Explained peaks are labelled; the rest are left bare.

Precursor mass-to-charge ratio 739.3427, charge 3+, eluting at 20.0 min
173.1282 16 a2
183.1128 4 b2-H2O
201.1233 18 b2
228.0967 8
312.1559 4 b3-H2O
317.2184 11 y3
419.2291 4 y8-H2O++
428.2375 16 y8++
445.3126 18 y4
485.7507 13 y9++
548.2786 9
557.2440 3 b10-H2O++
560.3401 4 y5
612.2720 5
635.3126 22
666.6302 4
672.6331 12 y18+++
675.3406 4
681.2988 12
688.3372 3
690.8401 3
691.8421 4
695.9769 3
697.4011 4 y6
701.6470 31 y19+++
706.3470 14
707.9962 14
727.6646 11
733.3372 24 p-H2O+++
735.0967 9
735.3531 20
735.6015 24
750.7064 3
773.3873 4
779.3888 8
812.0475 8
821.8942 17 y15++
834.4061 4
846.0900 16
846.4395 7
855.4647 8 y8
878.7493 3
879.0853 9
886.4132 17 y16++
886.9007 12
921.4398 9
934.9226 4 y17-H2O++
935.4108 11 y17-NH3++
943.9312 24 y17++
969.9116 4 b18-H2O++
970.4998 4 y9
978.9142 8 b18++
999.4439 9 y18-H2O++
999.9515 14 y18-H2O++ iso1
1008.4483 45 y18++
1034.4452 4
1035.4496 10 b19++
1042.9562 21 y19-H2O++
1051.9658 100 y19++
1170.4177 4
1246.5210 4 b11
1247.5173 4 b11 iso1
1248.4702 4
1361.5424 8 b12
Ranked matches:
1. ISEDETERNGDDGTHDKGLK, confident
Modifications: none
Share of listed intensity explained: 65%
Bonds covered: 13 of 19
Source protein: Apoptotic chromatin condensation inducer in the nucleus (ACIN1, Q9UKV3)
Organism: Homo sapiens
Observed mass: 2215.006 Da
Order not shown by the fragments: T6-D11, G13-T14

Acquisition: The sample analysed here came from Homo sapiens. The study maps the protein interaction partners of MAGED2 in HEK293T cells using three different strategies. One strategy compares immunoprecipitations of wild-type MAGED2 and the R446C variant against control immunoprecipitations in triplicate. Sample details: strain: HEK293T; material: cells. The proteins had been digested by trypsin. Spectra were acquired by HCD fragmentation.